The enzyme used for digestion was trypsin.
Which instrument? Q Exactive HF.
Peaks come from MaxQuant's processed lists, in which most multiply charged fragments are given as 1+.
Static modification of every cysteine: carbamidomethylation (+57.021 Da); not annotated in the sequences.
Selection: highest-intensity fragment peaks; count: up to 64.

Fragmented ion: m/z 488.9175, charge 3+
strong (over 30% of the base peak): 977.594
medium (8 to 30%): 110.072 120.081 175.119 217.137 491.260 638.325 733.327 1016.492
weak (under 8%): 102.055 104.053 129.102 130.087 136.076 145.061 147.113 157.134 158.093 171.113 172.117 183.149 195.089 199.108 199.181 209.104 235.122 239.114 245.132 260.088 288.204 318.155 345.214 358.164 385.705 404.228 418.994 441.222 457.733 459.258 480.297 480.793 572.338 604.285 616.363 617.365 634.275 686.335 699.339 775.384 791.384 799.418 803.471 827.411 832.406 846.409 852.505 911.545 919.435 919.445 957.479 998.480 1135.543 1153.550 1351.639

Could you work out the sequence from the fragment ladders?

A precursor at m/z 488.9175 with charge 3+ means a neutral mass of 1463.731 Da.

Here is the y series, read from the C-terminus and starting from water plus a proton (19.018):
y1 175.119: +156.101 = R
y? 404.228: +229.109 = a gap consistent with Q + T
y? 491.260: +87.032 = S
y? 638.325: +147.065 = F
y? 775.384: +137.059 = H
y? 832.406: +57.022 = G
y? 919.435: +87.029 = S
y? 1016.492: +97.057 = P
y? 1153.550: +137.058 = H
y? 1351.639: +198.089 = a gap consistent with P + T
Between the last y ion and the whole peptide (MH+): 113.10 = L/I

These singly charged ions give only part of the sequence: L[gap 198.089]HPSGHFS[gap 229.109]R. Leu and Ile weigh the same, so both are written L.

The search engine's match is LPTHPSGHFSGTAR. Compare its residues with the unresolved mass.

- PT: calculated 198.100, observed 198.089
- GTA: calculated 229.106, observed 229.109
Peptide mass: 1463.727 Da (calculated).

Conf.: very strong
Fragment annotation:
- y10, 1016.492
- y1, 175.119
- imm. H, 110.072
- y5, 491.260
- imm. F, 120.081
- y6, 638.325
- y11-H2O, 1135.543
- a8, 799.418
- y9, 919.435
- y8, 832.406
- y11, 1153.550
- y4, 404.228
- y13, 1351.639
- y1-NH3, 158.093
- y7, 775.384
- y10-H2O, 998.480
- b8, 827.411
- a2, 183.149